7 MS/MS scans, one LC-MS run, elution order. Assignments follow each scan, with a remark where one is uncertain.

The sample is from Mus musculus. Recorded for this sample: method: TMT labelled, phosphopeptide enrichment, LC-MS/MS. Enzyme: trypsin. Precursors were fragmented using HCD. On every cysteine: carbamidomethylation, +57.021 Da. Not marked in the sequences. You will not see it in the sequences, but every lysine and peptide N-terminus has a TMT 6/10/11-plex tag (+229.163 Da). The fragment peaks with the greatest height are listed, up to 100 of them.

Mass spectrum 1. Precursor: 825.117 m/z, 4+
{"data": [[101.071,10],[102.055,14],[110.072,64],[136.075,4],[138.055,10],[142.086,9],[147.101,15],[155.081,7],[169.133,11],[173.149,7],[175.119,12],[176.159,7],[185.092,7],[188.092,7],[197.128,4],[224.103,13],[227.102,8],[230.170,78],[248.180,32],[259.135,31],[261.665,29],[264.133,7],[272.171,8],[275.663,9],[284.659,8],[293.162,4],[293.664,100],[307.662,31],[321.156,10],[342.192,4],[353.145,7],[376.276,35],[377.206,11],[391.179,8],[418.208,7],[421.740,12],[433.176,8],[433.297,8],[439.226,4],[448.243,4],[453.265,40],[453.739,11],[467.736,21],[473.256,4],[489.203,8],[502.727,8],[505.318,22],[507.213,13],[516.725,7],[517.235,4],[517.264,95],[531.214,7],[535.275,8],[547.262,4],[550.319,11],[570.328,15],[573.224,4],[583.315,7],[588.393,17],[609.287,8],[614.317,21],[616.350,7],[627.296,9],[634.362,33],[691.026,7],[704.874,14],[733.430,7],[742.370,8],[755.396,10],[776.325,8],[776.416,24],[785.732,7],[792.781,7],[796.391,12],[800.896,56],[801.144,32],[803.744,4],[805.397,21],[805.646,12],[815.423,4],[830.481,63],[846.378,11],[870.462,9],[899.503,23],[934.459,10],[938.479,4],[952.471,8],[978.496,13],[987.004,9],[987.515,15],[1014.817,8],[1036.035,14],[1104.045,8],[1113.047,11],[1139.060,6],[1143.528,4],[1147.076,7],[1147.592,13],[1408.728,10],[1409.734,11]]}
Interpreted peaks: {"y1": 376.28, "y2": 505.32, "y3": 634.36, "y4": 733.43, "y5": 830.48, "b1": 377.21, "b2": 448.24, "y3-H2O": 616.35, "y6-H3PO4": 899.50, "y10-H3PO4(2+)": 704.87, "y11-H3PO4(2+)": 755.40, "y15-H3PO4(2+)": 938.48, "y16-H3PO4(2+)": 987.00, "b3-H3PO4": 517.26, "b4-H3PO4": 614.32, "immonium Q": 101.07, "immonium E": 102.06, "immonium H": 110.07, "tag ion": 230.17, "y16-H3PO4(2+) isotope": 987.52}
Peptide: M(+15.99)AS(+79.97)PPPS(+79.97)GPPSAAHTPFHQS(+79.97)PVEEK, probable, 90%

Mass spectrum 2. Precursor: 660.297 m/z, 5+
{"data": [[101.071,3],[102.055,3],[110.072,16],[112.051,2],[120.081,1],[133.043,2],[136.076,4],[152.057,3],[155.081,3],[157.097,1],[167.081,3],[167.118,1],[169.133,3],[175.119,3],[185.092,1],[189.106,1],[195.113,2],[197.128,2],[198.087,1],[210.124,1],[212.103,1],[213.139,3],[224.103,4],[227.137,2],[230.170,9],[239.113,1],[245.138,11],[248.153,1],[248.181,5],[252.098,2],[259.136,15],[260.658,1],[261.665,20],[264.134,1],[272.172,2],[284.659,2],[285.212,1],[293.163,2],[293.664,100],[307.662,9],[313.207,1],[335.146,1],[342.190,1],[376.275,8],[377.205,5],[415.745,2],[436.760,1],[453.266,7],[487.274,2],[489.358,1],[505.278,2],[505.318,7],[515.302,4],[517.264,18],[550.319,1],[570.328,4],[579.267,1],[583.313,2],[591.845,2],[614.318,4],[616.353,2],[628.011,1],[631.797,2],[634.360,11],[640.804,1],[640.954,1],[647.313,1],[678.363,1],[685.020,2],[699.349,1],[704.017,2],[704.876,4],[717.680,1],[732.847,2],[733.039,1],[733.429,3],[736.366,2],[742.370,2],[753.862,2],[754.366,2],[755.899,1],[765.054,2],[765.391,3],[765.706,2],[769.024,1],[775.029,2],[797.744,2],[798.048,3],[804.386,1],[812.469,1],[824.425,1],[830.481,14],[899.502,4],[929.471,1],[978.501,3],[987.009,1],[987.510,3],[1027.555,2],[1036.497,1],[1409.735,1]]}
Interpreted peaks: {"y1": 376.28, "y2": 505.32, "y3": 634.36, "y4": 733.43, "y5": 830.48, "y5(2+)": 415.75, "y8(2+)": 631.80, "y10(2+)": 753.86, "y11(2+)": 804.39, "b1": 377.21, "y3-H2O": 616.35, "y5-H2O": 812.47, "y6-H3PO4": 899.50, "y7-H3PO4": 1027.56, "y10-H3PO4(2+)": 704.88, "y16-H3PO4(2+)": 987.01, "b3-H3PO4": 517.26, "b4-H3PO4": 614.32, "immonium Q": 101.07, "immonium E": 102.06, "immonium H": 110.07, "immonium F": 120.08, "tag ion": 230.17, "y10(2+) isotope": 754.37}
Peptide: M(+15.99)AS(+79.97)PPPS(+79.97)GPPSAAHTPFHQS(+79.97)PVEEK, likely, 75%; alternatively M(+15.99)AS(+79.97)PPPSGPPS(+79.97)AAHTPFHQS(+79.97)PVEEK, unlikely, 15%; alternatively M(+15.99)AS(+79.97)PPPSGPPSAAHT(+79.97)PFHQS(+79.97)PVEEK, unlikely, 10%
These differ only in where the modification sits.

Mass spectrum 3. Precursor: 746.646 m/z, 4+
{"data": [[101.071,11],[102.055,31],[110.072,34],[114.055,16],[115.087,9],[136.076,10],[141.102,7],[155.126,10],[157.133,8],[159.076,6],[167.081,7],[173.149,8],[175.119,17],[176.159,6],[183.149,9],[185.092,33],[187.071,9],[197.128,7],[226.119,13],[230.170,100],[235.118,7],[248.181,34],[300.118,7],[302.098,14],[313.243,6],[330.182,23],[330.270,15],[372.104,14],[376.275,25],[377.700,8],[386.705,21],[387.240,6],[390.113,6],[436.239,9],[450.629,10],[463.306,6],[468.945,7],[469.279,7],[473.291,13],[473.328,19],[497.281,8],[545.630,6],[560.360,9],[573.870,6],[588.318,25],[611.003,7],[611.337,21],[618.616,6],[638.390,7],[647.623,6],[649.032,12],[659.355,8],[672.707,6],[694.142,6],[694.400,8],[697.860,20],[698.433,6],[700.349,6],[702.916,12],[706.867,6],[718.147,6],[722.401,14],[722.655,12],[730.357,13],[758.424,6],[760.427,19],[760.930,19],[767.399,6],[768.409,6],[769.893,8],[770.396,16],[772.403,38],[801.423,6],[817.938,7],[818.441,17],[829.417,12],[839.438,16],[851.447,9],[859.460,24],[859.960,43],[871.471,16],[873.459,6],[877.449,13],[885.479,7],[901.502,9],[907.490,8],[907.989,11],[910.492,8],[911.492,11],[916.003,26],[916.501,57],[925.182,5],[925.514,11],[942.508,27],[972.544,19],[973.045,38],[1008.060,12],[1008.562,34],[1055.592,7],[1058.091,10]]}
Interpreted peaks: -
Peptide: not identified

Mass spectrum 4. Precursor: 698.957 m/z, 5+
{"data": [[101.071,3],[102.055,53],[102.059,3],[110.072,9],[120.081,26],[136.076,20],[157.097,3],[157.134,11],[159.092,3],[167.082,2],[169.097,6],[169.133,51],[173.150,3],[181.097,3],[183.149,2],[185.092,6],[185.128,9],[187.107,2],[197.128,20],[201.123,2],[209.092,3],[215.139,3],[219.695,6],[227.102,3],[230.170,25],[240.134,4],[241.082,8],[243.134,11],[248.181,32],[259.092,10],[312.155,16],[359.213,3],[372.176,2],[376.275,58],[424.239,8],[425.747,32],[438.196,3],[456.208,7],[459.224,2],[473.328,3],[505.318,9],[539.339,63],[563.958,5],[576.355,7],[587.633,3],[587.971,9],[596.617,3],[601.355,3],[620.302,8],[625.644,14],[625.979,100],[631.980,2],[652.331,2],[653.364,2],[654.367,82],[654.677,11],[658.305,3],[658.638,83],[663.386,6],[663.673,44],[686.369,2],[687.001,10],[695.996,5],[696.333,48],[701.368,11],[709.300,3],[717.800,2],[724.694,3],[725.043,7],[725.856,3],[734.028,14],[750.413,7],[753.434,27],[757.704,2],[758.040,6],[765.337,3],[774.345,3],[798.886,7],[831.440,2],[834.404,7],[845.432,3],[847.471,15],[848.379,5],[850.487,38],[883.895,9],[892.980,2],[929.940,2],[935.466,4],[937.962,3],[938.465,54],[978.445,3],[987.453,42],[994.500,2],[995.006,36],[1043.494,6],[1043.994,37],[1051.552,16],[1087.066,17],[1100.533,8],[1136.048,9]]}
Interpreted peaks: {"y1": 376.28, "y2": 505.32, "y3": 576.36, "y4": 663.39, "y5": 750.41, "y6": 847.47, "y6(2+)": 424.24, "b10(2+)": 717.80, "b11(2+)": 774.35, "b11-H2O(2+)": 765.34, "b12-H3PO4(2+)": 798.89, "b13-H3PO4(2+)": 834.40, "immonium E": 102.06, "immonium F": 120.08, "tag ion": 230.17}
Peptide: RRGS(+79.97)GS(+79.97)VDETLFALPAASEPVIPSSAEK selected as M+1, unlikely, 35%; alternatively RRGSGS(+79.97)VDET(+79.97)LFALPAASEPVIPSSAEK selected as M+1, unlikely, 35%; alternatively RRGS(+79.97)GSVDET(+79.97)LFALPAASEPVIPSSAEK selected as M+1, unlikely, 20%
These differ only in where the modification sits.

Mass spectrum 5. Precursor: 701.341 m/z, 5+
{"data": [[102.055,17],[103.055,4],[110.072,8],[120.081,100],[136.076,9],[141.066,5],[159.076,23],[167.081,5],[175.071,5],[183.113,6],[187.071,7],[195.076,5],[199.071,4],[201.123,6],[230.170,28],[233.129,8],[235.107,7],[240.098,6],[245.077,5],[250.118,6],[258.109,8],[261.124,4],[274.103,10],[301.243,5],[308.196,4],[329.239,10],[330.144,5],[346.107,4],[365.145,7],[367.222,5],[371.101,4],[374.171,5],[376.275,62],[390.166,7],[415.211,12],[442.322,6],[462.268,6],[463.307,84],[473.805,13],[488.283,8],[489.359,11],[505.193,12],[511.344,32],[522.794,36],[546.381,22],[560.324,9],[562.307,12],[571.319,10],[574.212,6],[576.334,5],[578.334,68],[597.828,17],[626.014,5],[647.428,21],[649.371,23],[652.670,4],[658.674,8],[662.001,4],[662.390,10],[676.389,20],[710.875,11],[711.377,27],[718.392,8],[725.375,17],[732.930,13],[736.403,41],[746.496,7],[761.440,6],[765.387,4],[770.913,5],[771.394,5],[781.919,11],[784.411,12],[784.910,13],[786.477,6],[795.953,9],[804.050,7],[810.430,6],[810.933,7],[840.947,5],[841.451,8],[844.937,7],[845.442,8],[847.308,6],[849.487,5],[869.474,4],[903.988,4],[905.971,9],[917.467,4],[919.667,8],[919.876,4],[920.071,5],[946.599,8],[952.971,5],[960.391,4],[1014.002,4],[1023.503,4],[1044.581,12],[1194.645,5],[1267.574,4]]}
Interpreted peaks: {"y1": 376.28, "y2": 463.31, "y3": 578.33, "y4": 649.37, "y5": 736.40, "y6": 849.49, "b1": 329.24, "b2": 442.32, "b6(2+)": 488.28, "b10(2+)": 725.38, "b11(2+)": 781.92, "b12(2+)": 810.43, "y3-H2O": 560.32, "y5-H2O": 718.39, "b3-H3PO4": 511.34, "b7-H3PO4": 1044.58, "b7-H3PO4(2+)": 522.79, "b8-H3PO4(2+)": 571.32, "b10-H3PO4(2+)": 676.39, "b11-H3PO4(2+)": 732.93, "b12-H3PO4(2+)": 761.44, "b13-H2O(2+)": 844.94, "b14-H3PO4(2+)": 869.47, "b15-H3PO4(2+)": 952.97, "a1": 301.24, "SA-H2O internal": 141.07, "SA internal": 159.08, "LS-H2O internal": 183.11, "AD internal": 187.07, "LS internal": 201.12, "PY-CO internal": 233.13, "ED internal": 245.08, "PY internal": 261.12, "GSE internal": 274.10, "PPL internal": 308.20, "PYE internal": 390.17, "PYED internal": 505.19, "immonium E": 102.06, "immonium F": 120.08, "immonium Y": 136.08, "tag ion": 230.17, "b12(2+) isotope": 810.93, "b13-H2O(2+) isotope": 845.44}
Peptide: VLS(+79.97)PLRS(+79.97)PPLLGSES(+79.97)PYEDFLSADSK, likely, 70%; alternatively VLS(+79.97)PLRS(+79.97)PPLLGS(+79.97)ESPYEDFLSADSK, unlikely, 30%
These differ only in where the modification sits.

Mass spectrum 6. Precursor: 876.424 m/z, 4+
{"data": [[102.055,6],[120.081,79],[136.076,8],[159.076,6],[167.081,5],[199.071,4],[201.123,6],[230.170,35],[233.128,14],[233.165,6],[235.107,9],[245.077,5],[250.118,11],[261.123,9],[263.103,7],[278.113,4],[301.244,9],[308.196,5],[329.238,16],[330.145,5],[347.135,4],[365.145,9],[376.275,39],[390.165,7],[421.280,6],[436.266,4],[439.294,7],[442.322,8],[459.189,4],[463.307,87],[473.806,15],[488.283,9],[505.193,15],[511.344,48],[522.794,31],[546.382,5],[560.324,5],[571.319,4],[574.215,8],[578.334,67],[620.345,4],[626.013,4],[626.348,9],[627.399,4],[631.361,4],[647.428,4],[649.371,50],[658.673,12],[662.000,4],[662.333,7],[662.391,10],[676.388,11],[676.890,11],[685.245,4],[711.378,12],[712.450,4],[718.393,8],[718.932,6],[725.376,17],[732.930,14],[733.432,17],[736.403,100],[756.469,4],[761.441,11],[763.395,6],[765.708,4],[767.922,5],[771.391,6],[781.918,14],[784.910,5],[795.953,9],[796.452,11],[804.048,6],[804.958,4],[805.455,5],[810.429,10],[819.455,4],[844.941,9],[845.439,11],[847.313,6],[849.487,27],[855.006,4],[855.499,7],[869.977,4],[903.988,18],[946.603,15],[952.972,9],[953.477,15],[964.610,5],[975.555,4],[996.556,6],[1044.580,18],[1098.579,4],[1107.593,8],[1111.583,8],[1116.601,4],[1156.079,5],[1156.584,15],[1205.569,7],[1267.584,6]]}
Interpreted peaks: {"y1": 376.28, "y2": 463.31, "y3": 578.33, "y4": 649.37, "y5": 736.40, "y6": 849.49, "y7": 996.56, "y8": 1111.58, "b1": 329.24, "b2": 442.32, "b5": 819.46, "b6": 975.56, "b6(2+)": 488.28, "b10(2+)": 725.38, "b11(2+)": 781.92, "b12(2+)": 810.43, "y3-H2O": 560.32, "y4-H2O": 631.36, "y5-H2O": 718.39, "b3-H3PO4": 511.34, "b6-H3PO4(2+)": 439.29, "b7-H3PO4": 1044.58, "b7-H3PO4(2+)": 522.79, "b8-H3PO4(2+)": 571.32, "b10-H3PO4(2+)": 676.39, "b11-H3PO4(2+)": 732.93, "b12-H3PO4(2+)": 761.44, "b13-H3PO4(2+)": 804.96, "b13-H2O(2+)": 844.94, "b13-NH3(2+)": 845.44, "b15-H3PO4(2+)": 952.97, "a1": 301.24, "SA internal": 159.08, "LS internal": 201.12, "PY-CO internal": 233.13, "DF-CO internal": 235.11, "ED internal": 245.08, "PY internal": 261.12, "DF internal": 263.10, "PPL internal": 308.20, "PYE internal": 390.17, "PPLL internal": 421.28, "PYED internal": 505.19, "immonium E": 102.06, "immonium F": 120.08, "immonium Y": 136.08, "tag ion": 230.17, "b10-H3PO4(2+) isotope": 676.89, "b11-H3PO4(2+) isotope": 733.43, "b13-H3PO4(2+) isotope": 805.46, "b15-H3PO4(2+) isotope": 953.48}
Peptide: VLS(+79.97)PLRS(+79.97)PPLLGSES(+79.97)PYEDFLSADSK, likely, 75%; alternatively VLS(+79.97)PLRS(+79.97)PPLLGS(+79.97)ESPYEDFLSADSK, unlikely, 20%
These differ only in where the modification sits.

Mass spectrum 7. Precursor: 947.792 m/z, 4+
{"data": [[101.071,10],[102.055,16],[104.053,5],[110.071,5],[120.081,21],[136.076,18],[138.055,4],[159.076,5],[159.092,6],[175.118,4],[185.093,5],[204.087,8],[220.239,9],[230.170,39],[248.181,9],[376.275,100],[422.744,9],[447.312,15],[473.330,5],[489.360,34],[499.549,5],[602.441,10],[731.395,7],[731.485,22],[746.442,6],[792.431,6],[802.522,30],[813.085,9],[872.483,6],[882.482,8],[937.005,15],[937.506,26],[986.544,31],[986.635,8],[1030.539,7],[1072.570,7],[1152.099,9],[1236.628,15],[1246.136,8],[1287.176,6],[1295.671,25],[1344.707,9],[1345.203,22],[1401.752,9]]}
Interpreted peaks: {"y1": 376.28, "y2": 489.36, "y3": 602.44, "y4": 731.49, "y5": 802.52, "y7": 986.64, "b4": 731.40, "b7": 1030.54, "b11(2+)": 872.48, "b12(2+)": 937.01, "b13(2+)": 986.54, "b15(2+)": 1072.57, "b21(2+)": 1344.71, "b19-H2O(2+)": 1236.63, "GT internal": 159.08, "immonium Q": 101.07, "immonium E": 102.06, "tag ion": 230.17, "b12(2+) isotope": 937.51, "b21(2+) isotope": 1345.20}
Peptide: VLCELADLQDKEVGDGTTSVVIIAAELLK selected as M+1, unlikely, 20%; alternatively VLCELADLQ(+0.98)DKEVGDGTTSVVIIAAELLK, unlikely, 5%
A deamidated peptide is hard to tell from a heavier isotope of the unmodified one.